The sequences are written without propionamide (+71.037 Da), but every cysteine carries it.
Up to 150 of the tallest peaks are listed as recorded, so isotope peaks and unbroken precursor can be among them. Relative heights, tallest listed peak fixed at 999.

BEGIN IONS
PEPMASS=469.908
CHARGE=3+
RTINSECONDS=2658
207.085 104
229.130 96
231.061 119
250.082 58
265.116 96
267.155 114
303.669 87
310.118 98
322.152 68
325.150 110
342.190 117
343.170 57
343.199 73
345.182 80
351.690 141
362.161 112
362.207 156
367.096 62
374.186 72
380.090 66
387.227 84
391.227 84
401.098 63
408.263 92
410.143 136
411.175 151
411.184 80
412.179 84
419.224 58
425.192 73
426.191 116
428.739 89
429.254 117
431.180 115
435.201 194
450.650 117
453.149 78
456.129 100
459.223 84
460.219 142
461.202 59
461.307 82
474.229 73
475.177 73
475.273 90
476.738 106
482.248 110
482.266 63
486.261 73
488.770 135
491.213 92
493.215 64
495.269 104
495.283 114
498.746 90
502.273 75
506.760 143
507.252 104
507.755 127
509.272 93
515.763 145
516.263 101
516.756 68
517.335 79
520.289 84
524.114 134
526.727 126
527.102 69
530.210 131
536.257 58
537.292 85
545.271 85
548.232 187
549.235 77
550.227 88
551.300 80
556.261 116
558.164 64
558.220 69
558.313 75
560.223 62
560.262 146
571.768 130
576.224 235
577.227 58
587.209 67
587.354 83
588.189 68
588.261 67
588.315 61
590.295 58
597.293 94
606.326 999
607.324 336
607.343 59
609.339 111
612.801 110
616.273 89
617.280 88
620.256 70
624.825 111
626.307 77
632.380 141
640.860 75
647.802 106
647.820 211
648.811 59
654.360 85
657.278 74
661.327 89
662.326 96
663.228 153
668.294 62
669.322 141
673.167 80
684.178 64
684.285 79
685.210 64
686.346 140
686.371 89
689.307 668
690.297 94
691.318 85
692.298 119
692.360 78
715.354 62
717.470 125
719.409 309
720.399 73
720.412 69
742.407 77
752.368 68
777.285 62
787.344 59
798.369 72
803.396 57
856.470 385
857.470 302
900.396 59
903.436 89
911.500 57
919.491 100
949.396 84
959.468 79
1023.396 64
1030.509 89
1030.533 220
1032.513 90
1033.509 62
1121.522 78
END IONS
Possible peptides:
#1 ITYCHLPFQSK, probability 99%
Theoretical neutral mass: 1406.7017 Da; Matched intensity: 33%; Source protein: Syntaxin-binding protein 5-like (STXBP5L, Q9Y2K9); Protein positions: 158-168; Protein's organism: Homo sapiens; Observed mass: 1406.702 Da; Order not fixed by the main ion series: Q9-K11
Identified fragments: 303.669 y5^2, 345.182 y3-NH3, 351.690 y6-NH3^2, 362.207 y3, 428.739 y7^2, 460.219 internal-PFQS, 475.177 internal-YCH, 495.269 internal-HLPF, 506.760 y8-H2O^2, 507.252 y8-NH3^2, 507.755 y8-NH3^2 13C, 509.272 y4, 515.763 y8^2, 516.263 y8^2 13C, 576.224 internal-TYCH, 577.227 internal-TYCH 13C, 588.261 internal-YCHL, 588.315 y5-H2O, 597.293 y9^2, 606.326 y5, 607.324 y5 13C, 647.820 y10^2, 689.307 b5, 719.409 y6, 720.412 y6 13C, 856.470 y7, 857.470 y7 13C, 1030.509 y8

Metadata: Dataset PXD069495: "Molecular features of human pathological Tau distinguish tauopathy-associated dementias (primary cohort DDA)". The sample derives from Homo sapiens. Recorded for this sample: material: cerebral cortex; clinical group: chronic traumatic encephalopathy; extract: sarkosyl-insoluble fraction. For digestion, trypsin was used. Spectra were acquired on timsTOF Pro.